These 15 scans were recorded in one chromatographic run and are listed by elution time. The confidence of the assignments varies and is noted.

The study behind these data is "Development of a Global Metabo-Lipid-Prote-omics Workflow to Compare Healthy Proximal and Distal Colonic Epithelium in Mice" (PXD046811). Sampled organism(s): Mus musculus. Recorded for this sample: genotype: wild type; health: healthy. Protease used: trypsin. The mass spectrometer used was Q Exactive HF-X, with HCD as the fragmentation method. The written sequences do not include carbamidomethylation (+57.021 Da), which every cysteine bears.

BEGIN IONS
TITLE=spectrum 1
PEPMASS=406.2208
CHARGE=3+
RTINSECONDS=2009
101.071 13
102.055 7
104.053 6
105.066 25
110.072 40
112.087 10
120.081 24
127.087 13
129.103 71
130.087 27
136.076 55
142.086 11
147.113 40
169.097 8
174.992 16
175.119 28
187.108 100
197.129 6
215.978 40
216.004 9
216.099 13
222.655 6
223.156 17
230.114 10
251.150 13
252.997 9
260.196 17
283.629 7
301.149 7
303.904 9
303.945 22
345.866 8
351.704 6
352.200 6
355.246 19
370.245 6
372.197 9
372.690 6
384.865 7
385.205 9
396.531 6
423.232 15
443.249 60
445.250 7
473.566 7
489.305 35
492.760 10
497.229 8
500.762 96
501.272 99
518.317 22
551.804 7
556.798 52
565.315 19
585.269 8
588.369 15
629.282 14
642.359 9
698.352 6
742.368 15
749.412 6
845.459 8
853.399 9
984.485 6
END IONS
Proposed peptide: SQRPCVTQIK [very high]
PTMs: only the fixed ones; Cleavages seen: 7 of 9; Source protein: Krueppel-like factor 5 (Klf5, Q9Z0Z7); Protein's organism: Mus musculus; Measured neutral mass: 1215.641 Da
Interpreted peaks:
101.071  immonium Q
112.087  immonium R-NH3
129.103  y1-H2O+
130.087  y1-NH3+
147.113  y1+
216.099  b2+
260.196  y2+
370.245  y3-H2O+
372.197  b3+
423.232  y7++
489.305  y4+
492.760  y8-NH3++
556.798  y9-NH3++
565.315  y9++
588.369  y5+
629.282  b5+
845.459  y7+

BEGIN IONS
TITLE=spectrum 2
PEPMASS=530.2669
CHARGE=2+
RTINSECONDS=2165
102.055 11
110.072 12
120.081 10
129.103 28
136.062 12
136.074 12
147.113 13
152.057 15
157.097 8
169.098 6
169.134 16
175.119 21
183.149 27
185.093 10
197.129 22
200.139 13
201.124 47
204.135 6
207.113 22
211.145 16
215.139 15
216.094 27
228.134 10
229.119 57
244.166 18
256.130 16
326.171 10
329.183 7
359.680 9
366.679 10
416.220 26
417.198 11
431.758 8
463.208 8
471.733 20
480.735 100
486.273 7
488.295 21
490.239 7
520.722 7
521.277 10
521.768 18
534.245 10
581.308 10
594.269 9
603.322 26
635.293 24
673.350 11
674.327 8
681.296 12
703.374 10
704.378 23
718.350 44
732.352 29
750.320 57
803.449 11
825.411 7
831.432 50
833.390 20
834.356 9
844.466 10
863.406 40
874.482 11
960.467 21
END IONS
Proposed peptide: VPLDTACQR [very high]
PTMs: only the fixed ones; Cleavages seen: 7 of 8; Source protein: Epiplakin (Eppk1, Q8R0W0); Protein's organism: Mus musculus; Measured neutral mass: 1058.519 Da
Interpreted peaks:
169.134  a2+
175.119  y1+
197.129  b2+
326.171  PLD internal
463.208  y3+
471.733  y8-H2O++
480.735  y8++
534.245  y4+
635.293  y5+
750.320  y6+
863.406  y7+
960.467  y8+
Another precursor seems to contribute: SQLQISNNR/2 at m/z 530.28, with b3+ 329.183, y4+ 490.239, y5+ 603.322, y7+ 844.466

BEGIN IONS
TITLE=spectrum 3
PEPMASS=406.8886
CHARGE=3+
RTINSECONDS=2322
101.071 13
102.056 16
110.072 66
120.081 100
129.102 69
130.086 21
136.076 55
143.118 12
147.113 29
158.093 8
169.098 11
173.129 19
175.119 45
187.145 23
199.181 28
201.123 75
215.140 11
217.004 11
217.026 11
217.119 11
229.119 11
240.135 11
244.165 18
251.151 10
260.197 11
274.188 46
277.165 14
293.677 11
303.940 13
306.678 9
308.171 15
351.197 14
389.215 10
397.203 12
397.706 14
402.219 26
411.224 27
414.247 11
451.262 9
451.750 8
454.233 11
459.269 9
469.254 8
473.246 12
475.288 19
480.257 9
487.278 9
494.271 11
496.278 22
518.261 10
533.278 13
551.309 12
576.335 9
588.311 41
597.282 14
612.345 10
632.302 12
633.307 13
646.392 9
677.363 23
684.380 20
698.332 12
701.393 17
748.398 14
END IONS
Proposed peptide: TLHQYTGSALK [high]
PTMs: none; Cleavages seen: 6 of 10; Measured neutral mass: 1217.644 Da
Interpreted peaks:
101.071  immonium Q
110.072  immonium H
129.102  y1-H2O+
130.086  y1-NH3+
136.076  immonium Y
147.113  y1+
187.145  a2+
201.123  y4-NH3++
215.140  b2+
260.197  y2+
475.288  y5+
480.257  b4+
576.335  y6+

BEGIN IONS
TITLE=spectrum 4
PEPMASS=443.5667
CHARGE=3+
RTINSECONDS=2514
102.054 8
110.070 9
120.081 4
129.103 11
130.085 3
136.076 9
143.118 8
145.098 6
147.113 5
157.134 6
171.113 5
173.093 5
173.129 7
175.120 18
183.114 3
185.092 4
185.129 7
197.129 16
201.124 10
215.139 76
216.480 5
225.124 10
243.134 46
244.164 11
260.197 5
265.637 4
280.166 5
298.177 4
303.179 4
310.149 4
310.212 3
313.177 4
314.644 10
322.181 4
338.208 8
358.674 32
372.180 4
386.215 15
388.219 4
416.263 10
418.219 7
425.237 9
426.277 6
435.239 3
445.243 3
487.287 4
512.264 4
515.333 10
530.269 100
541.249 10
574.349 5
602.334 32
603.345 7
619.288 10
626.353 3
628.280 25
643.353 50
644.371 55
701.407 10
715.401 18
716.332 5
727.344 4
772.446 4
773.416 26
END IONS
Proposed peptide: RGFGIAVSGGHDR [high]
PTMs: none; Cleavages seen: 5 of 12; Source protein: Tight junction protein ZO-3 (Tjp3, Q9QXY1); Protein's organism: Mus musculus; Measured neutral mass: 1327.678 Da
Interpreted peaks:
110.070  immonium H
120.081  immonium F
175.120  y1+
314.644  y6++
386.215  b8-NH3++
418.219  b4+
541.249  y5+
574.349  a6+
602.334  b6+
628.280  y6+
701.407  b7+
727.344  y7+

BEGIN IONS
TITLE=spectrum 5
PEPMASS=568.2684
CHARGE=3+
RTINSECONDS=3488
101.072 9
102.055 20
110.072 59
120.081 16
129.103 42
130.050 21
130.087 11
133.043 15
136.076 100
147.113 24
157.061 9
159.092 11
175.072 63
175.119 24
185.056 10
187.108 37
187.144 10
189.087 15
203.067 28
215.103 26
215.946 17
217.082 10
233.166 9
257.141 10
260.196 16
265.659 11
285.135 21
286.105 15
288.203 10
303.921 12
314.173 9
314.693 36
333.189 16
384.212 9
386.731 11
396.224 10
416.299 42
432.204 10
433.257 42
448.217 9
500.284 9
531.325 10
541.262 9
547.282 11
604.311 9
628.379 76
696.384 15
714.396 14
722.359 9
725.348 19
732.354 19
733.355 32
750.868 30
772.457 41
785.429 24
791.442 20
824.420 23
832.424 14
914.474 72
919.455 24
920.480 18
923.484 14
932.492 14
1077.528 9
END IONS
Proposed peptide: DSGTCHLCPSNTILK [very high]
PTMs: only the fixed ones; Cleavages seen: 7 of 14; Source protein: Endosome/lysosome-associated apoptosis and autophagy regulator 1 (Elapor1, A2AFS3); Protein's organism: Mus musculus; Measured neutral mass: 1701.783 Da
Interpreted peaks:
110.072  immonium H
129.103  y1-H2O+
130.087  y1-NH3+
133.043  immonium C(cam)
147.113  y1+
175.072  a2+
185.056  b2-H2O+
187.144  y3++
203.067  b2+
260.196  y2+
386.731  y7++
722.359  y12++
750.868  y13++
772.457  y7+
914.474  y8-H2O+
932.492  y8+
Another precursor seems to contribute: RLYPPSAEYPDLRK/3 at m/z 568.97, with y3+ 416.299, b3+ 433.257, y4+ 531.325, y5+ 628.379, b6+ 714.396, b7+ 785.429, y6+ 791.442, y7+ 920.480

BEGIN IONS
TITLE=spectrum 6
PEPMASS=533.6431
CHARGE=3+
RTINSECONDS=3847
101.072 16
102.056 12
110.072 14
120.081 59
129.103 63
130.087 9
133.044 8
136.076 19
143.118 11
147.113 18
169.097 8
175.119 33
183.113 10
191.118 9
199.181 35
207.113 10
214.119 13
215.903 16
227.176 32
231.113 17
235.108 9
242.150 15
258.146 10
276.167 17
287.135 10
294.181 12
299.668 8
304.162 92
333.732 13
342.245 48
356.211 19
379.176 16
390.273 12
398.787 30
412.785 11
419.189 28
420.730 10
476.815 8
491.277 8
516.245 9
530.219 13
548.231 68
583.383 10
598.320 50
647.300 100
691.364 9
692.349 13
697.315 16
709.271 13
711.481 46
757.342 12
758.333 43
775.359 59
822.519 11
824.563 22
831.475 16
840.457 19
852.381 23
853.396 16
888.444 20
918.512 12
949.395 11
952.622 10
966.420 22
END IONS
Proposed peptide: KLKEVLLQVEDER [very high]
PTMs: none; Cleavages seen: 7 of 12; Source protein: Myosin-11 (Myh11, O08638); Protein's organism: Mus musculus; Measured neutral mass: 1597.907 Da
Interpreted peaks:
101.072  immonium Q
102.056  immonium E
175.119  y1+
199.181  LL-CO internal
227.176  LL internal
242.150  LQ internal
258.146  KE internal
287.135  y2-NH3+
304.162  y2+
379.176  y6-H2O++
412.785  b7++
419.189  y3+
476.815  b8++
530.219  y4-H2O+
548.231  y4+
647.300  y5+
711.481  b6+
757.342  y6-H2O+
758.333  y6-NH3+
775.359  y6+
824.563  b7+
888.444  y7+
952.622  b8+

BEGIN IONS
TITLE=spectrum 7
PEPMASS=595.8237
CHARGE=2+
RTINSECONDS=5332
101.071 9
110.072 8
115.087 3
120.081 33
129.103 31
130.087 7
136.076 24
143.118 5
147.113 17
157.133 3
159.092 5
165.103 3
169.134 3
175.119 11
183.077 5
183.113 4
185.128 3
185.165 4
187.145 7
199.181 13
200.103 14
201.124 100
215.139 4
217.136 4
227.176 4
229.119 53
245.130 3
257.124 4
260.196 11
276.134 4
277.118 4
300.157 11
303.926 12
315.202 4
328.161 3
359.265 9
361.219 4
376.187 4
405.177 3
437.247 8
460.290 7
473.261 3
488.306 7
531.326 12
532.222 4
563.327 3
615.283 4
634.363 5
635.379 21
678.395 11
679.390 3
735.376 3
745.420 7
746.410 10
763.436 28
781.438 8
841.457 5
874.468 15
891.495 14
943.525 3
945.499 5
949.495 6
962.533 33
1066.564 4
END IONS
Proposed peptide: DLAQQFEVLK [very high]
PTMs: none; Cleavages seen: 8 of 9; Source protein: Apolipoprotein L 10A (Apol10a, Q8CCA5); Protein's organism: Mus musculus; Measured neutral mass: 1189.633 Da
Interpreted peaks:
101.071  immonium Q
120.081  immonium F
129.103  y1-H2O+
130.087  y1-NH3+
147.113  y1+
157.133  LA-CO internal
185.128  LA internal
200.103  AQ internal
201.124  a2+
229.119  b2+
257.124  QQ internal
260.196  y2+
276.134  QF internal
277.118  FE internal
300.157  b3+
328.161  AQQ internal
359.265  y3+
376.187  FEV internal
405.177  QFE internal
437.247  y7-H2O++
473.261  y8-NH3++
488.306  y4+
635.379  y5+
745.420  y6-H2O+
746.410  y6-NH3+
763.436  y6+
874.468  y7-NH3+
891.495  y7+
945.499  y8-NH3+
962.533  y8+

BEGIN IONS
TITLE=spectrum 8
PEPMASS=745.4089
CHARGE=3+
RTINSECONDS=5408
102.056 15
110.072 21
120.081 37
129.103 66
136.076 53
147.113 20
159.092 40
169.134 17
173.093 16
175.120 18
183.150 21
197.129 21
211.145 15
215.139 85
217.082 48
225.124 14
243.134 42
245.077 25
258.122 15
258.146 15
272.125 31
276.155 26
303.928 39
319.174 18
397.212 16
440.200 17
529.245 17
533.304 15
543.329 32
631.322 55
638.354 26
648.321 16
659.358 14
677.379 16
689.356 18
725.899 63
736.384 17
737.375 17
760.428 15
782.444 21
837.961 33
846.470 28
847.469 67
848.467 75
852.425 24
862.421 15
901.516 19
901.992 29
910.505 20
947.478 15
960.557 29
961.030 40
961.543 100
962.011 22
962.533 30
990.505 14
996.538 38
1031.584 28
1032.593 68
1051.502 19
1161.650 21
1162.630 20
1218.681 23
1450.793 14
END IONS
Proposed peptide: ELATQQLPHLLKDVGSLDEK [very high]
PTMs: none; Cleavages seen: 12 of 19; Source protein: Protein S100-A13 (S100a13, P97352); Protein's organism: Mus musculus; Measured neutral mass: 2233.205 Da
Interpreted peaks:
102.056  a1+
110.072  immonium H
129.103  y1-H2O+
147.113  y1+
215.139  a2+
225.124  b2-H2O+
243.134  b2+
258.146  y2-H2O+
276.155  y2+
397.212  b4-H2O+
648.321  y6+
677.379  y12++
725.899  y13++
782.444  y14++
837.961  y15-NH3++
846.470  y15++
862.421  y8+
901.992  y16-NH3++
910.505  y16++
961.030  y17++
990.505  y9+
996.538  y18++
1450.793  y13+
Another precursor seems to contribute: EAAWAISNLTISGR/2 at m/z 744.89, with y1+ 175.120, b3+ 272.125, y3+ 319.174, b5+ 529.245, y5+ 533.304, y7+ 760.428, y8+ 847.469, y10+ 1031.584

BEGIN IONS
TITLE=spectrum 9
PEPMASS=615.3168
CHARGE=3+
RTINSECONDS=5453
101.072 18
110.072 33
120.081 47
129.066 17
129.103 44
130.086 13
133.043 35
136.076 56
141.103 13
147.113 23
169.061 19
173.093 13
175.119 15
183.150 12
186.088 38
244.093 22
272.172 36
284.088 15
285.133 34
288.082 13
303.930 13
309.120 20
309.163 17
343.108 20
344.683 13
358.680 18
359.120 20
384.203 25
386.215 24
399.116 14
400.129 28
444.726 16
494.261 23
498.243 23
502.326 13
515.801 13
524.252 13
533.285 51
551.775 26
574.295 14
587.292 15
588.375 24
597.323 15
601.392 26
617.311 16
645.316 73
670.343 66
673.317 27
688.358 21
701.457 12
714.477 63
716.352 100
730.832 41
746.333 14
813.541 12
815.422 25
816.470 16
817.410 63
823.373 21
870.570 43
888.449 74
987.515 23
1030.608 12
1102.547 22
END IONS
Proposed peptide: EDIKDYYTDLSILQK [high]
PTMs: none; Cleavages seen: 4 of 14; Source protein: Apoptotic protease-activating factor 1 (Apaf1, O88879); Protein's organism: Mus musculus; Measured neutral mass: 1842.929 Da
Interpreted peaks:
101.072  immonium Q
129.103  y1-H2O+
130.086  y1-NH3+
136.076  immonium Y
147.113  y1+
588.375  y5+
701.457  y6+
746.333  b6-H2O+
816.470  y7+
Another precursor seems to contribute: FHVNFAVGQDDGADVAFHFNPR/4 at m/z 615.79, with y1+ 175.119, y2+ 272.172, b2+ 285.133, b3+ 384.203, y3+ 386.215, b4+ 498.243, y4+ 533.285, b5+ 645.316, y5+ 670.343, b6+ 716.352, b7+ 815.422, y6+ 817.410, y7+ 888.449, y8+ 987.515, y9+ 1102.547

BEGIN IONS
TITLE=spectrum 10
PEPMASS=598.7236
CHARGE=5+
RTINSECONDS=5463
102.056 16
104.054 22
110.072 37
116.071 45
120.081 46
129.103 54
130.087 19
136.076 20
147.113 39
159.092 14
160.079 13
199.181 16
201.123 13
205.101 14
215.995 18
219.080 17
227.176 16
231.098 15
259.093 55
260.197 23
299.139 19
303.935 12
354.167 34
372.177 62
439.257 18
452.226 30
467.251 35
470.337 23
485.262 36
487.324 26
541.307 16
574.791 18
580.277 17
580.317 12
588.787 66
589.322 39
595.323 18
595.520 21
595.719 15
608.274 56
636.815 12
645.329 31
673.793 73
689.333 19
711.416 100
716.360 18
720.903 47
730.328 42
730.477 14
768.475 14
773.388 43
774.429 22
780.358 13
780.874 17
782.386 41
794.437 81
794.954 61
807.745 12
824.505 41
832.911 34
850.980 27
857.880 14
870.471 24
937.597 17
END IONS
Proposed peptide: KTELEDHSVHLLFSANRWEQVPLIK [high]
PTMs: none; Cleavages seen: 8 of 24; Source protein: Thymidylate kinase (Dtymk, P97930); Protein's organism: Mus musculus; Measured neutral mass: 2988.582 Da
Interpreted peaks:
102.056  immonium E
110.072  immonium H
120.081  immonium F
129.103  y1-H2O+
130.087  y1-NH3+
147.113  y1+
159.092  immonium W
260.197  y2+
354.167  ELE-H2O internal
372.177  ELE internal
470.337  y4+
580.277  b10-NH3++
588.787  b10++
595.323  parent-NH3^5
595.520  parent-NH3^5 isotope
595.719  parent-NH3^5 2nd isotope
636.815  b11-NH3++
645.329  b11++
720.903  y12++
794.437  y13++
807.745  b20+++
850.980  y14++

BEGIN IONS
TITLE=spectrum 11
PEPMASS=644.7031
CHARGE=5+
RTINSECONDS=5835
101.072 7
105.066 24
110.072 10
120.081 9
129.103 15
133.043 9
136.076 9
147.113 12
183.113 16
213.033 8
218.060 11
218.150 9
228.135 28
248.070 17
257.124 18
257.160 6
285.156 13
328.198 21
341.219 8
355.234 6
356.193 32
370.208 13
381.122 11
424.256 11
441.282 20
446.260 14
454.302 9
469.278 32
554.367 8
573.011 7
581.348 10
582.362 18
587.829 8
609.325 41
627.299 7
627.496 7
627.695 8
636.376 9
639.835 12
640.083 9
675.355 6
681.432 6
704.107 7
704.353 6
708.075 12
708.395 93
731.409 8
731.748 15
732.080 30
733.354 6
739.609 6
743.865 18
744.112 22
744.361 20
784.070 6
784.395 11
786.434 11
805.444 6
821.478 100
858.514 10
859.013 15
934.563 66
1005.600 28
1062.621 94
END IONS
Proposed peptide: SCCDYALHVDITHWNDSVKQEVQSLSK [low]
Measured neutral mass: 3218.479 Da
Interpreted peaks:
101.072  immonium Q
110.072  immonium H
129.103  y1-H2O+
133.043  immonium C(cam)
136.076  immonium Y
147.113  y1+
248.070  b2+
627.299  y26^5
627.496  y26^5 isotope
627.695  y26^5 2nd isotope
784.070  y20+++
Another precursor seems to contribute: GAVGALLVYDIAK/2 at m/z 645.38, with y2+ 218.150, b3+ 228.135, b4+ 285.156, b5+ 356.193, y4+ 446.260, b6+ 469.278, b7+ 582.362, y5+ 609.325, b8+ 681.432, y6+ 708.395, y7+ 821.478, y8+ 934.563, y9+ 1005.600, y10+ 1062.621

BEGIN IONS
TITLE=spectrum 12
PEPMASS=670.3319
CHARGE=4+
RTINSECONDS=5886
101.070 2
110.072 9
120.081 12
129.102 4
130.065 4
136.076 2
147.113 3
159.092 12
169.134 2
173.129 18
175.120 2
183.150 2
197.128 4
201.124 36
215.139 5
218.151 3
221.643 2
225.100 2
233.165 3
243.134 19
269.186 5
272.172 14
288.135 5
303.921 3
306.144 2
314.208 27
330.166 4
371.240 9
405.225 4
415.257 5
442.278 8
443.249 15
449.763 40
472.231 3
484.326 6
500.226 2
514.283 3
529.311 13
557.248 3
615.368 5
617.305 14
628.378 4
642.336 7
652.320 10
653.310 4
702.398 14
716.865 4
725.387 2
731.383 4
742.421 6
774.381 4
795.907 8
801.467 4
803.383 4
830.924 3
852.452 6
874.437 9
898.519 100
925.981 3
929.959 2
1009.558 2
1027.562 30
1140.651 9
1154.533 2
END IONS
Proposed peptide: RFTPDWQSLDSRPLPSWFDEAK [high]
PTMs: none; Cleavages seen: 9 of 21; Source protein: Tissue alpha-L-fucosidase (Fuca1, Q99LJ1); Protein's organism: Mus musculus; Measured neutral mass: 2677.298 Da
Interpreted peaks:
101.070  immonium Q
120.081  immonium F
129.102  y1-H2O+
147.113  y1+
159.092  immonium W
201.124  y2-NH3+
218.151  y2+
330.166  y3-NH3+
405.225  b3+
617.305  b5+
716.865  y12++
774.381  y13++
803.383  b6+
830.924  y14++
874.437  y15++
929.959  y16-NH3++
Another precursor seems to contribute: SLIEPVSMIVPR/2 at m/z 670.89, with y1+ 175.120, y2+ 272.172, b3+ 314.208, y3+ 371.240, b4+ 443.249, y4+ 484.326, y5+ 615.368, y6+ 702.398, y7+ 801.467, y8+ 898.519, y9+ 1027.562, y10+ 1140.651

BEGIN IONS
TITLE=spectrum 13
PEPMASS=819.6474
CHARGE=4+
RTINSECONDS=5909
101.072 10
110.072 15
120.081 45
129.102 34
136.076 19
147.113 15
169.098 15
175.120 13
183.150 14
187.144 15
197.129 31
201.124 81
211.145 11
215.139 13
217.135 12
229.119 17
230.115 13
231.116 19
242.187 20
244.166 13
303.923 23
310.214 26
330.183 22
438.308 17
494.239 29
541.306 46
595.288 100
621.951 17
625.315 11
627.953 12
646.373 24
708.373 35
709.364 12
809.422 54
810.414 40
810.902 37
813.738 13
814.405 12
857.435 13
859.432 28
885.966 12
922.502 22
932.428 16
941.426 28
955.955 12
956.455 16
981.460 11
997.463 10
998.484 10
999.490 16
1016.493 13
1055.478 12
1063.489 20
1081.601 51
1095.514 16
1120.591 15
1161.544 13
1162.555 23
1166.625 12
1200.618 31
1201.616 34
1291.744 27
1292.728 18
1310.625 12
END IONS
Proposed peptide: DIPAYSQDTFKVHYENNSPFLTITSMTR [high]
PTMs: none; Cleavages seen: 9 of 27; Source protein: Dolichyl-diphosphooligosaccharide--protein glycosyltransferase subunit 1 (Rpn1, Q91YQ5); Protein's organism: Mus musculus; Measured neutral mass: 3274.560 Da
Interpreted peaks:
101.072  immonium Q
110.072  immonium H
120.081  immonium F
136.076  immonium Y
175.120  y1+
201.124  a2+
229.119  b2+
494.239  y4+
595.288  y5+
708.373  y6+
809.422  y7+
922.502  y8+
955.955  y16++
956.455  y16++ isotope
1016.493  y26+++
1055.478  b18++
1166.625  y10+

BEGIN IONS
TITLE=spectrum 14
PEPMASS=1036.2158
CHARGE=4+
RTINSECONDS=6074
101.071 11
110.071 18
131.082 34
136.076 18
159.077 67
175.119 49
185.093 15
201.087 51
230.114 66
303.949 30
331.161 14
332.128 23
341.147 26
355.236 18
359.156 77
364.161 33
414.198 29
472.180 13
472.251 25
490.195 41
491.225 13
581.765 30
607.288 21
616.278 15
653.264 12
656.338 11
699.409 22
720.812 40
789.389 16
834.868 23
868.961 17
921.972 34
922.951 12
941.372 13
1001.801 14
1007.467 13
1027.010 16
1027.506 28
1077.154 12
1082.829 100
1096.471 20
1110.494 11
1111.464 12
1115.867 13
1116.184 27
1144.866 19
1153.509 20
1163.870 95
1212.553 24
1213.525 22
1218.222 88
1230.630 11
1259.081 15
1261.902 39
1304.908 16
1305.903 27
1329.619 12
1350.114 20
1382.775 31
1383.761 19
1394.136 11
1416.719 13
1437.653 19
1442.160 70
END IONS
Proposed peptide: SAAEMYGSVPEHPSPSPLLSSSFDLDYDFQRDYYDR [high]
PTMs: none; Cleavages seen: 16 of 35; Source protein: Heterogeneous nuclear ribonucleoproteins C1/C2 (Hnrnpc, Q9Z204); Protein's organism: Mus musculus; Measured neutral mass: 4140.834 Da
Interpreted peaks:
101.071  immonium Q
110.071  immonium H
131.082  a2+
136.076  immonium Y
159.077  b2+
175.119  y1+
185.093  PS internal
201.087  AE internal
230.114  b3+
331.161  a4+
332.128  AEM internal
341.147  b4-H2O+
359.156  b4+
364.161  PEH internal
472.180  b5-H2O+
490.195  b5+
581.765  y8++
616.278  y4+
653.264  b6+
720.812  y10++
834.868  y12++
1007.467  y25+++
1082.829  y27+++
1096.471  y17++
1144.866  y29+++
1163.870  y30+++
1218.222  y31+++
1261.902  y32+++
1304.908  y33+++
1350.114  y22++
1442.160  y24++

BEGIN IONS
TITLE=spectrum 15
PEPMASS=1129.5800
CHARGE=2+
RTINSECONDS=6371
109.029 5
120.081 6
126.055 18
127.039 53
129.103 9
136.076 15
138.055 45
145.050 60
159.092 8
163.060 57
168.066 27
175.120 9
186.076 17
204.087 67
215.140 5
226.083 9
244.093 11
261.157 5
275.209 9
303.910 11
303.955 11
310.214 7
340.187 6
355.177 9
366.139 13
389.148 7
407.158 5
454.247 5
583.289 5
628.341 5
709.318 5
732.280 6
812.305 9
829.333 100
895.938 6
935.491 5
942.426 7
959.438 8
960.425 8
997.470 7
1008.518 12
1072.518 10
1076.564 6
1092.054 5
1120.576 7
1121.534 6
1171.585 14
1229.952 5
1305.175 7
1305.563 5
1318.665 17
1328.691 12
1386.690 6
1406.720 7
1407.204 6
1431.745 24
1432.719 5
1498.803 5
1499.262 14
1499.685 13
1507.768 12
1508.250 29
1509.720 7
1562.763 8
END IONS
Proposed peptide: ELPAWVSFPDVEKAEWLNK [high]
PTMs: none; Cleavages seen: 4 of 18; Source protein: Extended synaptotagmin-1 (Esyt1, Q3U7R1); Protein's organism: Mus musculus; Measured neutral mass: 2257.145 Da
Interpreted peaks:
120.081  immonium F
129.103  y1-H2O+
159.092  immonium W
215.140  a2+
261.157  y2+
340.187  b3+
1008.518  y17++
1120.576  parent-H2O++
1328.691  y11+